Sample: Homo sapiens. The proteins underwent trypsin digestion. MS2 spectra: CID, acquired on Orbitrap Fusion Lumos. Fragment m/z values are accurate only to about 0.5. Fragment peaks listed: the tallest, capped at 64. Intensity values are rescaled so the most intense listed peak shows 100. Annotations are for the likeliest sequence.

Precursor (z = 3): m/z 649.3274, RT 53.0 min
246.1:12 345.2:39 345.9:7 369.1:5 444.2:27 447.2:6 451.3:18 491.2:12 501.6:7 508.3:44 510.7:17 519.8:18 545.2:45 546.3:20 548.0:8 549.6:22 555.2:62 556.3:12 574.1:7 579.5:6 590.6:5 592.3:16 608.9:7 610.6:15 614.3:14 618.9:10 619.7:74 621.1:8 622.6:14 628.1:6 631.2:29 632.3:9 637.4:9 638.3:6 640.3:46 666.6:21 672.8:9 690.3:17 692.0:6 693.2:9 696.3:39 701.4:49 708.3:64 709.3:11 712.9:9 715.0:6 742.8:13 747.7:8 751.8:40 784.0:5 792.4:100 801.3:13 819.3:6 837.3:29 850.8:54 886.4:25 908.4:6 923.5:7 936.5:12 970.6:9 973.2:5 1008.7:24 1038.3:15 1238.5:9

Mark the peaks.
y2 246.1
y3 345.2
y4 444.2
b2 491.2
b7-H2O 2+ 510.7
b7 2+ 519.8
y5 545.2
y5 isotope 546.3
b8 2+ 555.2
b3 592.3
b9 2+ 619.7
y6-H2O 690.3
b10 2+ 701.4
y6 708.3
y6 isotope 709.3
b11-H2O 2+ 742.8
b11 2+ 751.8
b12-H2O 2+ 792.4
b12 2+ 801.3
y7-H2O 819.3
y7 837.3
b13 2+ 850.8
b14 2+ 886.4
y8 908.4
b6 923.5
b7 1038.3
b9 1238.5

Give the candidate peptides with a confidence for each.
[+304.2071]-SVTTDDDAEYTVVAR (confidence 0.99)